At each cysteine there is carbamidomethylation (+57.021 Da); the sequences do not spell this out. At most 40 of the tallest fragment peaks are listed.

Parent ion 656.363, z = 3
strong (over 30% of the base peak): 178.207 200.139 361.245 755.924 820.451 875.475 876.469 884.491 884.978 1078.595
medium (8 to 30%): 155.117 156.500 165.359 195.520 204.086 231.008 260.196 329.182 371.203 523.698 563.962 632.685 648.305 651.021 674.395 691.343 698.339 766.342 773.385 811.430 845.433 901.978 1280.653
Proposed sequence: AKEQYAVVGHSSHIVTLK (confidence 90%)
Modified residues: none
Elemental formula: C88H143N25O26
Matched intensity: 42%
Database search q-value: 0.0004
Measured neutral mass: 1966.067 Da
Residues whose order the peaks leave open: G9-V15, L17-K18
Fragment ions: b(2) (200.139) | y(10) (1078.595) | y(14)^2 (755.924) | y(3) (361.245) | y(16)-H2O^2 (875.475) | y(13)^2 (674.395) | b(3) (329.182) | y(2) (260.196) | y(17)^3 (632.685) | b(16)-H2O^2 (845.433) | b(7)-NH3 (773.385) | y(15)-NH3^2 (811.430) | b(17)-H2O^2 (901.978) | b(6) (691.343)

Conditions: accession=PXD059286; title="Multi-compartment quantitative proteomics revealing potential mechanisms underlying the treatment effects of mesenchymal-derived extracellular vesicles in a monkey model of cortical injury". Taxonomy: Macaca mulatta. Experimental condition: material: depleted plasma; health: cortical injury of primary motor cortex; time: 14 days after injury (before second infusion). The protease used was trypsin. How were the spectra acquired? On Orbitrap Fusion Lumos, using HCD.